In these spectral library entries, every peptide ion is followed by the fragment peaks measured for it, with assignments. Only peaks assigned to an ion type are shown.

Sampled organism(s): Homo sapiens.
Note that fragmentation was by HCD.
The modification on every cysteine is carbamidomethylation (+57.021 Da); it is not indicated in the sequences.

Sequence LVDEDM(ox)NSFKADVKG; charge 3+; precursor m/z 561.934
1. (102.055,47) imm E
2. (120.081,77) imm F
3. (185.165,1000) a2
4. (187.107,38) y2-NH3
5. (213.160,158) b2
6. (360.103,122) int DED
7. (507.138,27) int DEDM(ox)
8. (556.773,67) y10++
9. (614.287,58) y11++
10. (617.362,95) y6
11. (678.808,32) y12++
12. (704.323,82) y13-CH4SO++
13. (727.314,27) y13-H2O++
14. (727.815,32) y13-NH3++
15. (736.321,164) y13++
16. (764.429,92) y7
17. (785.857,44) y14++
18. (851.461,110) y8
19. (948.481,30) y9-NH3
20. (965.504,130) y9
Estimated probability: 99%